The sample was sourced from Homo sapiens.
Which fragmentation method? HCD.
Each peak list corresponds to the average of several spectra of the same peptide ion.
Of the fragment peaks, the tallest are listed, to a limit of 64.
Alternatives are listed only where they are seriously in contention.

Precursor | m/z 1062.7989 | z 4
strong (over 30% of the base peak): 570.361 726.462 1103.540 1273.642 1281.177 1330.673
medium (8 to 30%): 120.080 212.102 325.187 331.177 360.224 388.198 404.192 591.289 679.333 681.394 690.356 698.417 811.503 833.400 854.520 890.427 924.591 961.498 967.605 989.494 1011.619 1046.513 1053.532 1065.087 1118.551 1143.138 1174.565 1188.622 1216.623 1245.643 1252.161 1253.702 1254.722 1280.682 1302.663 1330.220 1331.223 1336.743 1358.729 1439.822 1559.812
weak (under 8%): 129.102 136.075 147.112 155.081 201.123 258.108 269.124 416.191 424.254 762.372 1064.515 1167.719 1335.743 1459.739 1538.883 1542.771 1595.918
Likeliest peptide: RFGGFGGPGGVGGLGGPGGFGPGGYPGGIHEVSVNQSLLQPLNVK
Assignment confidence: confident, 99%
Could also be: none in contention
Elemental formula: C192H291N55O55
Monoisotopic mass: 4247.1665 Da
Share of listed intensity explained: 78%
Bonds covered: 22 of 44
Protein: Keratin, type II cytoskeletal 2 epidermal (KRT2, P35908)
Taxon: Homo sapiens
Order not fixed by the main ion series: R1-G7, P8-G9, P17-F20, P22-Y25, P26-E31, S33-V34, N35-Q36, P41-L42, N43-V44
Matched peaks: 147.112 y1 | 360.224 y3 | 570.361 y5 | 698.417 y6 | 811.503 y7 | 924.591 y8 | 1011.619 y9 | 1253.702 y11 | 1439.822 y13 | 1538.883 y14 | 1065.087 y20^2 | 1252.161 y24^2 | 1280.682 y25^2 | 1459.739 y29^2 | 679.333 b7 | 833.400 b9 | 890.427 b10 | 989.494 b11 | 1046.513 b12 | 1103.540 b13 | 1216.623 b14 | 1273.642 b15 | 1330.673 b16 | 129.102 y1-H2O | 681.394 y6-NH3 | 1335.743 y12-NH3 | 762.372 b19-H2O^2 | 961.498 a11 | 1188.622 a14 | 1245.643 a15 | 1302.663 a16 | 155.081 int(GP) | 201.123 int(SL) | 212.102 int(GGP) | 269.124 int(GGPG) | 325.187 int(PLN) | 416.191 int(PGGFG) | 424.254 int(PLNV) | 591.289 int(PGGIHE) | 120.080 immonium F | 136.075 immonium Y | 1254.722 y11 isotope | 1281.177 y25^2 isotope | 1336.743 y12-NH3 isotope